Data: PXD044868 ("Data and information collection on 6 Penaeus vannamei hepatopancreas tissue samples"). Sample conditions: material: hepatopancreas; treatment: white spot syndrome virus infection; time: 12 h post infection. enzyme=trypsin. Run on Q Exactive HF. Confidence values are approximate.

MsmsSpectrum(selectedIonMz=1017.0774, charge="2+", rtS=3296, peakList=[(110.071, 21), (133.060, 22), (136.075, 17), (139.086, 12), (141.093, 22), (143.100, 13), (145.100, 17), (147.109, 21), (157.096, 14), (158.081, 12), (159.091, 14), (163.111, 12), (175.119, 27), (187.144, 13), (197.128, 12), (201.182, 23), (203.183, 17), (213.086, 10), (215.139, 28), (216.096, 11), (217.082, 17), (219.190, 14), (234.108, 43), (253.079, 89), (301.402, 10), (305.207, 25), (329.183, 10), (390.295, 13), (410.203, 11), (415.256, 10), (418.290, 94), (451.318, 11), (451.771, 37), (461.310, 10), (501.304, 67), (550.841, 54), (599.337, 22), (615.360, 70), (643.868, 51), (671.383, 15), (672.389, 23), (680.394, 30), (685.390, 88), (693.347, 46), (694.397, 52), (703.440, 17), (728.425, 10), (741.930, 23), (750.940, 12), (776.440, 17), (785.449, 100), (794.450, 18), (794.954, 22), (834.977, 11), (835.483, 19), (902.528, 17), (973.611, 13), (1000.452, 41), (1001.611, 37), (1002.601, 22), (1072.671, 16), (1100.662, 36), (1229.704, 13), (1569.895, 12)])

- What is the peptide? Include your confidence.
  1. (itraq8)-RIEQAVVEGTISVLTN (prob. 99%)

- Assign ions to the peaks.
  133.06 y1; 187.14 internal TI-28; 197.13 internal TI-18; 215.14 internal TI; 216.10 y2-18; 217.08 y2-17; 234.11 y2; 329.18 y3-18; 461.31 b1; 615.36 b8^2+; 643.87 b9^2+; 685.39 b10-18^2+; 694.40 b10^2+; 703.44 b3; 741.93 b11-18^2+; 750.94 b11^2+; 785.45 b12-18^2+; 794.45 b12^2+; 794.95 b12^2+ 13C; 834.98 b13-18^2+; 835.48 b13-17^2+; 902.53 b5; 973.61 a6; 1001.61 b6; 1072.67 a7; 1100.66 b7; 1229.70 b8; 1569.90 b12-18

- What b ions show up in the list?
  b1, b3, b5, b6, b7, b8, b9, b10, b11 and b12.

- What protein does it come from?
  Hemolymph clottable protein (C7M84_016267, A0A423SNP0), residues 238 to 253 (other genes whose proteins hold it: 2).